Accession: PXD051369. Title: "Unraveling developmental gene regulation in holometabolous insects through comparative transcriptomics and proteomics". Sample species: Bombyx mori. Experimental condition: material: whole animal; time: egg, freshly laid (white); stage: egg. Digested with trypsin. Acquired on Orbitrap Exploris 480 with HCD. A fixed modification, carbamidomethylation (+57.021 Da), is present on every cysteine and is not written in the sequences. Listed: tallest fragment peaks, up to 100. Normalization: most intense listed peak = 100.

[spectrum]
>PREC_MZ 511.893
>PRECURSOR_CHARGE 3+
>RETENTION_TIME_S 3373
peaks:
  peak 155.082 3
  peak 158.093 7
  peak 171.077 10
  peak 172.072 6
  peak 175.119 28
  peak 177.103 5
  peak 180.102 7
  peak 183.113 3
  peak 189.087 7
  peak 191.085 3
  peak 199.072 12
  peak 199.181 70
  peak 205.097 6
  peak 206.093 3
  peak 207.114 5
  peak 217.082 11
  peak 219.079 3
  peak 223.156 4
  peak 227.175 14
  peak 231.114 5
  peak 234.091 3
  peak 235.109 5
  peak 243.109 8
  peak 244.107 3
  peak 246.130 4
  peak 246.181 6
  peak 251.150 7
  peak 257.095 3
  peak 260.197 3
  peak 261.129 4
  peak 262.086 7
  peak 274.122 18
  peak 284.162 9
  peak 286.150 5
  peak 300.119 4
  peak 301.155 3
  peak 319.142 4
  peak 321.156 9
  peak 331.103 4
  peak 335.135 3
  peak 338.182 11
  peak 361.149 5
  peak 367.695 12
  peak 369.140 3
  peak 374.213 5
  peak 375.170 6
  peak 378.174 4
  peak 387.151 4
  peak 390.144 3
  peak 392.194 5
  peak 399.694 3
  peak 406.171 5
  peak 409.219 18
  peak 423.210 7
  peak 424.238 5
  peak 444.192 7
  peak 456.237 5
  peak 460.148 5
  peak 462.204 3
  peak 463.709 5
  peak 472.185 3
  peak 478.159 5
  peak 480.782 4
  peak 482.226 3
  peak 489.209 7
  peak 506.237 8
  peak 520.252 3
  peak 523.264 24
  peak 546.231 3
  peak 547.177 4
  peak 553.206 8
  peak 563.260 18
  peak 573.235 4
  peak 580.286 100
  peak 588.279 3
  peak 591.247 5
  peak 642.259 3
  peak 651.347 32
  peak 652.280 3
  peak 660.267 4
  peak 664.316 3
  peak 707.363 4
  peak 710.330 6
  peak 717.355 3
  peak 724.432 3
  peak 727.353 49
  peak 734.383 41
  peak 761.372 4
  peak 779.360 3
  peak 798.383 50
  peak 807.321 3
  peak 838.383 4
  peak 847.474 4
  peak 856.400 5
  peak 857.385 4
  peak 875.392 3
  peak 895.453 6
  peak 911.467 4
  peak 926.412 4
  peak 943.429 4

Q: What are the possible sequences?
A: ICTSESEFGNAYR
Estimated confidence: 99%

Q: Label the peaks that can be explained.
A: y1 +R = 175.119, y2 +Y = 338.182, y3 +A = 409.219, y4 +N = 523.264, y5 +G = 580.286, y6 +F = 727.353, y7 +E = 856.400, y8 +S = 943.429, b2 +IC = 274.122, b3 +T = 375.170, b4 +S = 462.204, b5 +E = 591.247, b7 +SE = 807.321, y1-NH3 = 158.093, y2-NH3 = 321.156, y3-NH3 = 392.194, y4-NH3 = 506.237, y5-NH3 = 563.260, y6-NH3 = 710.330, y7-H2O = 838.383, y8-NH3 = 926.412, y8-NH3(2+) = 463.709, b4-H2O = 444.192, b5-H2O = 573.235, b6-H2O = 660.267, a2 = 246.130, int TS-H2O = 171.077, int GN = 172.072, int FG-CO = 177.103, int TS = 189.087, int SE-H2O = 199.072, int FG = 205.097, int AY-CO = 207.114, int SE = 217.082, int CT-CO = 234.091, int AY = 235.109, int GNA = 243.109, int CT = 262.086, int FGN = 319.142, int GNAY = 406.171, int CTSE = 478.159
Likely co-fragmented peptide: LIM(+15.99)AGNYVK/2 at m/z 512.78, with b2 = 227.175, y2 = 246.181, b3 = 374.213, y6 = 651.347, y7 = 798.383, y8 = 911.467